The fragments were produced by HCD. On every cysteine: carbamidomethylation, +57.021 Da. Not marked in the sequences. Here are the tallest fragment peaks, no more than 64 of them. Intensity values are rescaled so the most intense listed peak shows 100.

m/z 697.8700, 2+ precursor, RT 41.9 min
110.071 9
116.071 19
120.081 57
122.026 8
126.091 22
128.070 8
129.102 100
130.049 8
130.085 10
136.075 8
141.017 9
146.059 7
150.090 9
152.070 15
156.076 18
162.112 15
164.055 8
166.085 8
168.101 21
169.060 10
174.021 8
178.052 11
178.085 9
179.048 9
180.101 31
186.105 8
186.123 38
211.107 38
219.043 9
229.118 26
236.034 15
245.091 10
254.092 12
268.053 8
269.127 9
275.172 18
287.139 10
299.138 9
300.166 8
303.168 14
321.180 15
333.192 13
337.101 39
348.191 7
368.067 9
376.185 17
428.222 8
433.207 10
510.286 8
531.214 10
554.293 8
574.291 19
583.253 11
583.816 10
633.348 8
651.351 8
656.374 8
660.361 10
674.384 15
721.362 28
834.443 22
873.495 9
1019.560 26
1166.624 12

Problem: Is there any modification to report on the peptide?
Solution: Yes: acetylation on the N-terminus.

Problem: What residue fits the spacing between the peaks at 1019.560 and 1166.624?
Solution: Here the gap is 147.064, a match for phenylalanine (F) with its residue mass of 147.068.

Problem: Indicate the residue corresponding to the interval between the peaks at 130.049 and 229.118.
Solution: The residue mass of valine (V) is 99.068, which matches the gap of 99.069.

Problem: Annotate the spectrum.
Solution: immonium F 120.08, b1 130.05, b2-H2O 211.11, b2 229.12, y3 275.17, internal GGGK 300.17, internal FGK 333.19, a3 348.19, b3 376.19, b4 433.21, y12^2 510.29, y8 574.29, y13^2 583.82, y14^2 633.35, b14-H2O^2 651.35, b6-H2O 656.37, b14^2 660.36, b6 674.38, y9 721.36, y10 834.44, y12 1019.56, y13 1166.62

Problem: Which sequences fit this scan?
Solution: [Acetyl]-SVFGKLFGAGGGKAG (highly likely)